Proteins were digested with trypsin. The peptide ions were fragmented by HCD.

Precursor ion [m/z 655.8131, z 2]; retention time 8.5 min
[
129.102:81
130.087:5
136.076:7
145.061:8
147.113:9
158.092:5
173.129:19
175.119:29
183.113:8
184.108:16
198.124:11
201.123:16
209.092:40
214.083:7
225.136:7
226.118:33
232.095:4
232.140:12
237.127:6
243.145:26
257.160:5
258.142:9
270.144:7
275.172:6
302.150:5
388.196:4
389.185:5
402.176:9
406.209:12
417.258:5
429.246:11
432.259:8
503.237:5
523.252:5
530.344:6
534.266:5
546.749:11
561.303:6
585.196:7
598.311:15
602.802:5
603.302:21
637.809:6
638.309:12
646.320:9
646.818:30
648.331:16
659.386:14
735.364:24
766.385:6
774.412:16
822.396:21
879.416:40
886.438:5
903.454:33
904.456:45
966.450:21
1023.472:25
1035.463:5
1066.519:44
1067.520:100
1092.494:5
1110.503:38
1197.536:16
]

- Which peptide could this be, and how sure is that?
  * LSSGSGSSSETVGR (confident)

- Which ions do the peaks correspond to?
  175.119 -> y1, 232.140 -> y2, 432.259 -> y4, 561.303 -> y5, 648.331 -> y6, 735.364 -> y7, 822.396 -> y8, 879.416 -> y9, 966.450 -> y10, 1023.472 -> y11, 1110.503 -> y12, 1197.536 -> y13, 201.123 -> b2, 158.092 -> y1-NH3, 503.237 -> y11-H2O 2+, 1092.494 -> y12-H2O, 546.749 -> y12-H2O 2+, 183.113 -> b2-H2O, 270.144 -> b3-H2O, 173.129 -> a2, 214.083 -> int SSG-H2O, 232.095 -> int SSG
Further peaks fit a co-eluting peptide: NKYEDEINKR [z=2] - 243.145 -> b2, 406.209 -> b3, 417.258 -> y3, 530.344 -> y4, 659.386 -> y5, 774.412 -> y6, 903.454 -> y7, 1066.519 -> y8